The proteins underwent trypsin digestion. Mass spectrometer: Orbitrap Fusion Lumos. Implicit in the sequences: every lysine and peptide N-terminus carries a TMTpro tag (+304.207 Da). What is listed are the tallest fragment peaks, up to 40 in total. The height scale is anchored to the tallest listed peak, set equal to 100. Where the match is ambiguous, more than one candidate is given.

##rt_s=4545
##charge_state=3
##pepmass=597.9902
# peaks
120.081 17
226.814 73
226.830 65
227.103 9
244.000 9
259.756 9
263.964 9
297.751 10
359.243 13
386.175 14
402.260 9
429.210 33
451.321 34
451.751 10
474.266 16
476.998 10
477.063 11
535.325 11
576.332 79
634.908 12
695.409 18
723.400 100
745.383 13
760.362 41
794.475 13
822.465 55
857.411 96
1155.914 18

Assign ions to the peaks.
y3 = 359.243 | y4 = 474.266 | y7 = 760.362 | y8 = 857.411 | y8 2+ = 429.210 | b3 = 576.332 | b4 = 723.400 | b5 = 822.465 | a4 = 695.409 | a5 = 794.475 | immonium F = 120.081

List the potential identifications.
- GVDFVIPGNDDAIR - 99%

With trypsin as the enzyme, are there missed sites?
Count: 0.

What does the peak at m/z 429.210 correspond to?
For m/z 429.210, the assignment is y8 2+: the last 8 residues (PGNDDAIR), charge 2+.

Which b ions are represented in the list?
b3, b4 and b5.

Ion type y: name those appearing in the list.
y3, y4, y7 and y8.